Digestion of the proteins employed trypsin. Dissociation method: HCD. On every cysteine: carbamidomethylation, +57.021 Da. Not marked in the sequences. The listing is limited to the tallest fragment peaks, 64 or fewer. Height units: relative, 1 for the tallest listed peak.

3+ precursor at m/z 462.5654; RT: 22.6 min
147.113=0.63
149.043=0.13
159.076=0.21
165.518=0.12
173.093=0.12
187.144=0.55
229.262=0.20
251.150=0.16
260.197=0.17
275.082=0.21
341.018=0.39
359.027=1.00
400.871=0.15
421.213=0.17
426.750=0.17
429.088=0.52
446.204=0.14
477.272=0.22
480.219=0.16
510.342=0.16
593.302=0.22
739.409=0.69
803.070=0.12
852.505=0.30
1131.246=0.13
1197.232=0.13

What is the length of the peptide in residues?
The peptide is 12 residues long.

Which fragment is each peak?
147.113 is y1, 260.197 is y2, 187.144 is y3^2+, 510.342 is y4, 739.409 is y6, 852.505 is y7, 426.750 is y7^2+, 477.272 is y8^2+, 275.082 is b2, 159.076 is int. SA, 173.093 is int. AT, 251.150 is int. HL, 480.219 is int. INDH

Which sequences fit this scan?
NCSATINDHLIK
Posterior probability: 0.99

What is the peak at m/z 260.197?
The peak at m/z 260.197 is y2: the last 2 residues (IK), charge 1+.

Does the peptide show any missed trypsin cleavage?
It has none.

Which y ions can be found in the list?
y1, y2, y3, y4, y6, y7 and y8.

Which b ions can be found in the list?
b2.